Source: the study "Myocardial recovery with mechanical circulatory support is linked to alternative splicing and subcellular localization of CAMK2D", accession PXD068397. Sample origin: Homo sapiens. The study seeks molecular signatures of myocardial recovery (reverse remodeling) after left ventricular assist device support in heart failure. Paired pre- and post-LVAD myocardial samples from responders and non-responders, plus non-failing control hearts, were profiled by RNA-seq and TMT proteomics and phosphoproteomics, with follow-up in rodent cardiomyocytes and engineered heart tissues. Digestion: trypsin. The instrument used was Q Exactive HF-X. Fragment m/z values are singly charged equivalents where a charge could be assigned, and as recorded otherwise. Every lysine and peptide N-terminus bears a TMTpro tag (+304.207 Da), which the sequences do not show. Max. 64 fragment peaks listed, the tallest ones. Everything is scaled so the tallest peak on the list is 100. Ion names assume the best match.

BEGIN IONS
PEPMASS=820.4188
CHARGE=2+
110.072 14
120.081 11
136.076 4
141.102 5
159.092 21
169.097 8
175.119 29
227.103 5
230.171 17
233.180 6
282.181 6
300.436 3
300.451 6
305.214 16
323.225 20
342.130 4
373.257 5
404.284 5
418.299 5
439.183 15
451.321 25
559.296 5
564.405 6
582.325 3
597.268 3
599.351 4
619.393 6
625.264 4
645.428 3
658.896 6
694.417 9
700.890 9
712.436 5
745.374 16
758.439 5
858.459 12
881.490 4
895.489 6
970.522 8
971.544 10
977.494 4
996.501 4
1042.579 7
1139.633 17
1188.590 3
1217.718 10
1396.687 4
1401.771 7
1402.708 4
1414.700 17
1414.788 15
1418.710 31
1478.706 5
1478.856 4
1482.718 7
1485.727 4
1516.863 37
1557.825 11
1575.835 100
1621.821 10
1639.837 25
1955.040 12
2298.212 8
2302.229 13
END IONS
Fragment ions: y1 = 175.119; y3 = 373.257; y5 = 599.351; y6 = 712.436; y8 = 970.522; y9 = 1188.590; y5-NH3 = 582.325; b5-CH4SO = 977.494; parent = 1639.837; imm W = 159.092; tag ion = 305.214
Likeliest peptide: M[Oxidation]W[Dioxidation]EELPEVVR - tentative, 40%
Observed mass: 1638.823 Da